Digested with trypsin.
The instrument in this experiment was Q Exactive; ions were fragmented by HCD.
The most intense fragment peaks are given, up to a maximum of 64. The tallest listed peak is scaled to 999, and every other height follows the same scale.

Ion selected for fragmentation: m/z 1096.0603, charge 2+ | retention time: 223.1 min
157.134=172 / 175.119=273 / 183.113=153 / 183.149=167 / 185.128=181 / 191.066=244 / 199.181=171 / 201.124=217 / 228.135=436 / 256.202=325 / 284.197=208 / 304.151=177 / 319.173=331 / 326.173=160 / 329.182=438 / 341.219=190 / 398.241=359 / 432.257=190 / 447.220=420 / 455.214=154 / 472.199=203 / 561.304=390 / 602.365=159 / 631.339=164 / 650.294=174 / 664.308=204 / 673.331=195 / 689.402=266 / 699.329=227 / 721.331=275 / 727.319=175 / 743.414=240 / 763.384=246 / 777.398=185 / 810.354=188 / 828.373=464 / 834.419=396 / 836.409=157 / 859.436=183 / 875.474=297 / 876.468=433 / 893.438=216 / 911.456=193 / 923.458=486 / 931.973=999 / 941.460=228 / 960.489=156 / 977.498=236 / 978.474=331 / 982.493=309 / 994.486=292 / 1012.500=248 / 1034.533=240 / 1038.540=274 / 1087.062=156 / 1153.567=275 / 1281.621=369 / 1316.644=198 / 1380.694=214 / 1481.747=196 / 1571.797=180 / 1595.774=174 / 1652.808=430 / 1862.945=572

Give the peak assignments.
[(175.12, "y1"), (183.11, "int VT-18"), (201.12, "int VT"), (228.14, "b3"), (284.20, "int GLI"), (319.17, "y3"), (329.18, "b4"), (432.26, "y4"), (602.37, "y6"), (689.40, "y7"), (875.47, "y8"), (923.46, "y17-17^2+"), (931.97, "y17^2+"), (982.49, "y18^2+"), (1087.06, "precursor-18^2+"), (1281.62, "y11"), (1316.64, "b13"), (1380.69, "y12"), (1481.75, "y13"), (1595.77, "y14"), (1652.81, "y15"), (1862.95, "y17")]

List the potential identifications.
GAVTPIGNTVQDYWSGLISGR
Reliability: confident, 99%
Also possible: none close

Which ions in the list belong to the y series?
y1, y3, y4, y6, y7, y8, y11, y12, y13, y14, y15, y17 and y18.

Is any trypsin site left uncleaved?
Missed cleavages: none.

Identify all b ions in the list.
b3, b4 and b13.